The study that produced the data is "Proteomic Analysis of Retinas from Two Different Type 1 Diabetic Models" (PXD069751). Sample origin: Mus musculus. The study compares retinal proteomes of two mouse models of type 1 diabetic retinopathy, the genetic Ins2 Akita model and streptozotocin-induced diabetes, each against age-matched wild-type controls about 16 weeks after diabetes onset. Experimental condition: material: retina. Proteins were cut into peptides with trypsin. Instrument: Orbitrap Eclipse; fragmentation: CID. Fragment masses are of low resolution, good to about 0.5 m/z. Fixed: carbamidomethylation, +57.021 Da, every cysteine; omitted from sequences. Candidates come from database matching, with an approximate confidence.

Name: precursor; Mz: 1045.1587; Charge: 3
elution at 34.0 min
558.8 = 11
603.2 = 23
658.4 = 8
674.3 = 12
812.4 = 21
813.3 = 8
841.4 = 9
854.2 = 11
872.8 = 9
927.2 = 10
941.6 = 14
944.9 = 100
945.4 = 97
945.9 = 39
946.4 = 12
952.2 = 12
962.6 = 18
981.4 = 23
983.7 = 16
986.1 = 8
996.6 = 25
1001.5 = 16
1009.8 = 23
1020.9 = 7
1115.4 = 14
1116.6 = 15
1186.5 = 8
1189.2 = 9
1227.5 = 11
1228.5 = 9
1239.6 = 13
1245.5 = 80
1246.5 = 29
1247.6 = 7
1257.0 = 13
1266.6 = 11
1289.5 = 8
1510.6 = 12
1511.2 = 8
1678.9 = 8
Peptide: STAPEATVECAQPPAPAPATAPATATAPEDDK (prob. 90%)
Modifications: only the fixed ones | Theoretical neutral mass: 3132.4557 Da | Explained intensity: 47% | Bonds covered: 9 of 31 | Source protein: Chromodomain-helicase-DNA-binding protein 4 (Chd4, Q6PDQ2) | Protein positions: 1578-1609 | Organism: Mus musculus | Order not shown by the fragments: S1-A6, E9-Q12, P13-A15, P16-T20, P22-T26, P28-K32
Peak assignments:
603.2  y5
674.3  y6
1115.4  y11
1186.5  y12
812.4  y17 2+
944.9  y20 2+
1189.2  y24 2+
1289.5  y26 2+
658.4  b7
1245.5  b12
1510.6  b15
1009.8  b21 2+
1227.5  b12-H2O
1257.0  b27-H2O 2+
1246.5  b12 isotope